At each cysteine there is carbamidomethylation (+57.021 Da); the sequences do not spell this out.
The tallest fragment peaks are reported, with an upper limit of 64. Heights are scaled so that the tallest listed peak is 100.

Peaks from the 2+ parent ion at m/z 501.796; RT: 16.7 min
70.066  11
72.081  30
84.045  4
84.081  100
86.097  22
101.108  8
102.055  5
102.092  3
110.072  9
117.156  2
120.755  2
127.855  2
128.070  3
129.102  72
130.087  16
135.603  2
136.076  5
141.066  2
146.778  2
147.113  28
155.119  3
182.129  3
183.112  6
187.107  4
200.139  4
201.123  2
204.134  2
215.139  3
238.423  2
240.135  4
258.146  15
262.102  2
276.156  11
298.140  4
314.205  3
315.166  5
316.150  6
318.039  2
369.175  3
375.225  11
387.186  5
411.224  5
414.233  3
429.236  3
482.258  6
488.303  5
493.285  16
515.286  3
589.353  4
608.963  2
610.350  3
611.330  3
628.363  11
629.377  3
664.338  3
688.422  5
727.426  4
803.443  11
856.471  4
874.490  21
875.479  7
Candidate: KADVTIVEK
Confidence: 99%
Chemical formula: C44H79N11O15
Bonds covered: 8 of 8
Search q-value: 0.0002
Source protein: Pyridine nucleotide-disulfide oxidoreductase (ANACAC_01731, B0MDT8)
Location: 544-552
Organism: Anaerostipes caccae
Measured neutral mass: 1001.577 Da
Order not fixed by the main ion series: none
Explained peaks: 84.081 = imm(K-NH3), 129.102 = y1-H2O+, 72.081 = imm(V), 147.113 = y1+, 86.097 = imm(L/I), 874.490 = y8+, 493.285 = precursor-NH3++, 130.087 = y1-NH3+, 258.146 = b5++, 628.363 = b6+, 276.156 = y2+, 375.225 = y3+, 803.443 = y7+, 101.108 = a1+, 316.150 = int(DVT), 183.112 = b2-NH3+, 387.186 = int(ADVT), 102.055 = imm(E), 688.422 = y6+, 488.303 = y4+, 315.166 = b3+, 589.353 = y5+, 200.139 = b2+, 298.140 = b3-NH3+, 856.471 = b8+, 84.045 = imm(E-H2O), 727.426 = b7+, 429.236 = y8-NH3++, 314.205 = int(VTI), 515.286 = b5+, 215.139 = int(TI), 610.350 = b6-H2O+, 414.233 = b4+, 611.330 = b6-NH3+, 182.129 = b2-H2O+, 201.123 = int(VT)

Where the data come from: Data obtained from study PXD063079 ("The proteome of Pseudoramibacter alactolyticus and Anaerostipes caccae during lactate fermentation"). The study covers Anaerostipes caccae and Pseudoramibacter alactolyticus. Experimental condition: material: cells; time: mid-exponential phase. The digest was prepared with trypsin. The spectra come from Q Exactive, and fragmentation was by HCD.